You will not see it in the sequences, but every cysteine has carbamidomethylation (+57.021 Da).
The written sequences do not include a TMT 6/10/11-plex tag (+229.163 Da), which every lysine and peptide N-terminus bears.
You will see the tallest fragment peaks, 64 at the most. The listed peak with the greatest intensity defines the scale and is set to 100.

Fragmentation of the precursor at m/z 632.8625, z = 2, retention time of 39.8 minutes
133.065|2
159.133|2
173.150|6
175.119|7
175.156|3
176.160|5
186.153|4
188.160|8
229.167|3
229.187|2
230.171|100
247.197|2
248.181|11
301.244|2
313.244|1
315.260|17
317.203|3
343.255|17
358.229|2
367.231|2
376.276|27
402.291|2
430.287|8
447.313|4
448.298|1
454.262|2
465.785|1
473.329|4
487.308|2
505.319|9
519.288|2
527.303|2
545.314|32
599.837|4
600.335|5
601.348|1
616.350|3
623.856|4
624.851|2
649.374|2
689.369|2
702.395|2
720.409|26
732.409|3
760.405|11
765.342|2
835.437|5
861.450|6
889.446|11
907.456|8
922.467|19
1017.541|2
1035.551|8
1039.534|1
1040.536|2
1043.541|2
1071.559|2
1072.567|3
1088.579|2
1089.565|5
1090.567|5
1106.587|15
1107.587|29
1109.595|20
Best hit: LSDSQEK - 0.98
Molecular formula: C48[13C]8H95N11[15N]2O19
Calculated monoisotopic mass: 1263.7076 Da
Error: +2.2 ppm
Matched intensity: 61%
Backbone bonds with an ion: 5 of 6
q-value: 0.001
Organism: Mus musculus
Precursor neutral mass: 1263.710 Da
Residues the ladder does not order: S4-Q5
Matched peaks:
230.17	intact tag
545.31	b3
376.28	y1
720.41	y4
922.47	y6
343.26	b1
315.26	a1
889.45	b6
760.41	b5
505.32	y2
430.29	b2
861.45	a6
835.44	y5
623.86	p-H2O(2+)
732.41	a5
616.35	y3-NH3
402.29	a2
527.30	b3-H2O
487.31	y2-H2O
702.40	y4-H2O

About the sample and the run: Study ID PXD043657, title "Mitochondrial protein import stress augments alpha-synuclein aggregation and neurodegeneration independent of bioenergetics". The sample was obtained from Mus musculus. Sample details: material: spinal cord, Triton X-100 insoluble fraction; extract: 0.5% Triton X-100 insoluble fraction. Protease used: trypsin. Source instrument: Orbitrap Fusion Lumos.